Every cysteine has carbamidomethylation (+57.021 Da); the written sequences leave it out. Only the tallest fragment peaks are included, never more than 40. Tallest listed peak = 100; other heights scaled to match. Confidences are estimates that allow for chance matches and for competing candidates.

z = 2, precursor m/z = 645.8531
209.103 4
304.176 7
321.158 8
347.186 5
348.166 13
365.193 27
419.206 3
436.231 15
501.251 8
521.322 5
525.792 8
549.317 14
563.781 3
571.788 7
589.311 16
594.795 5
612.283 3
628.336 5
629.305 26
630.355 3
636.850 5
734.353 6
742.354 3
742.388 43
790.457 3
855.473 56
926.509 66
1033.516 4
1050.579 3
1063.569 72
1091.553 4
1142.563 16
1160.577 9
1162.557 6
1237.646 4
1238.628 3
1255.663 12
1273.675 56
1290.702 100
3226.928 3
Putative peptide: LNHALIQYYR [99%]
Mods: none
Elemental formula: C60H91N17O15
Error: +2.8 ppm
Intensity explained: 76%
Bond coverage: 7 of 9
Precursor neutral mass: 1289.692 Da
Fragment assignments:
m/z 1290.702: precursor
m/z 1063.569: y(8)
m/z 926.509: y(7)
m/z 855.473: y(6)
m/z 742.388: y(5)
m/z 365.193: b(3)
m/z 629.305: y(4)
m/z 589.311: y(9)++
m/z 436.231: b(4)
m/z 549.317: b(5)
m/z 348.166: b(3)-NH3
m/z 1160.577: y(9)-NH3
m/z 321.158: y(2)-NH3
m/z 501.251: y(3)
m/z 521.322: a(5)
m/z 347.186: b(3)-H2O
m/z 636.850: precursor-H2O++
m/z 209.103: int. HA
m/z 419.206: b(4)-NH3
m/z 790.457: b(7)
m/z 612.283: y(4)-NH3

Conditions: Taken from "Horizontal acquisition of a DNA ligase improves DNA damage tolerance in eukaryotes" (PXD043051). organism=Adineta vaga. Sample details: material: whole animal soluble protein extract. The proteins were cleaved with trypsin. Which instrument? timsTOF Pro.